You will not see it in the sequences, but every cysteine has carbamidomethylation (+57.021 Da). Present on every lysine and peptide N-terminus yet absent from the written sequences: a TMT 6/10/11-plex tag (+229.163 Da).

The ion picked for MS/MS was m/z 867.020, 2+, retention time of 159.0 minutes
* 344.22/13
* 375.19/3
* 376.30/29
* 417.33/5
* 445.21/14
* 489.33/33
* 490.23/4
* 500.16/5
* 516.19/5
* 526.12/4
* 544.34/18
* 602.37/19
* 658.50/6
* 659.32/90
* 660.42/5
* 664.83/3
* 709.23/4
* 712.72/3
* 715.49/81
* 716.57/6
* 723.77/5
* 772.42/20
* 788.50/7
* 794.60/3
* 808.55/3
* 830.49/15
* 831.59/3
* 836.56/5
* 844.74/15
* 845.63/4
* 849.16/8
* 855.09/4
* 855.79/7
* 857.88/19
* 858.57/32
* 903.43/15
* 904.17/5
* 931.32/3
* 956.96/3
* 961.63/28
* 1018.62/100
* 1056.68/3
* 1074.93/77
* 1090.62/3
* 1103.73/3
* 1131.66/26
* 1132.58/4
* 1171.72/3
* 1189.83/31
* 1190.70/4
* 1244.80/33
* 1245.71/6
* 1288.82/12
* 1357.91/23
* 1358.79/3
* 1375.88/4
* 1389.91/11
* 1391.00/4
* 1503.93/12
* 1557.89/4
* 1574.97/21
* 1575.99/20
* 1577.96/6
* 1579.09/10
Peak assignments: {"376.30": "y1 +K", "489.33": "y2 +L", "602.37": "y3 +I", "715.49": "y4 +L", "830.49": "y5 +D", "961.63": "y6 +M", "1074.93": "y7 +I", "1189.83": "y8 +D", "1288.82": "y9 +V", "1389.91": "y10 +T", "344.22": "b1 +N", "445.21": "b2 +T", "544.34": "b3 +V", "659.32": "b4 +D", "772.42": "b5 +I", "903.43": "b6 +M", "1018.62": "b7 +D", "1131.66": "b8 +L", "1244.80": "b9 +I", "1357.91": "b10 +L", "1056.68": "y7-H2O", "1171.72": "y8-H2O", "417.33": "a2", "857.88": "prec-H2O 2+", "490.23": "y2 M+1", "660.42": "b4 M+1", "716.57": "y4 M+1", "831.59": "y5 M+1", "1132.58": "b8 M+1", "1190.70": "y8 M+1", "1245.71": "b9 M+1", "1358.79": "b10 M+1", "1391.00": "y10 M+1"}
Putative peptide: NTVDIMDLILK
Estimated probability: 0.99
Modifications: only the fixed ones
Calculated monoisotopic mass: 1732.0210 Da
Backbone bonds with an ion: 10 of 10
Protein: ABC transporter H family member 2 (PAPYR_9321, A0ABQ8UCT6)
Residues: 229-239
Stretches of unproven order: none

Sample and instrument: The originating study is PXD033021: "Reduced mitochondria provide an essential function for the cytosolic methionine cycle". Species sampled: Paratrimastix pyriformis. Recorded for this sample: material: cells; tmt channels: differential centrifugation subcellular fractions (LOPIT). Peptides were produced with trypsin as the protease. Instrument used: Orbitrap Fusion. Fragmentation used: CID. Fragment m/z values are accurate only to about 0.5.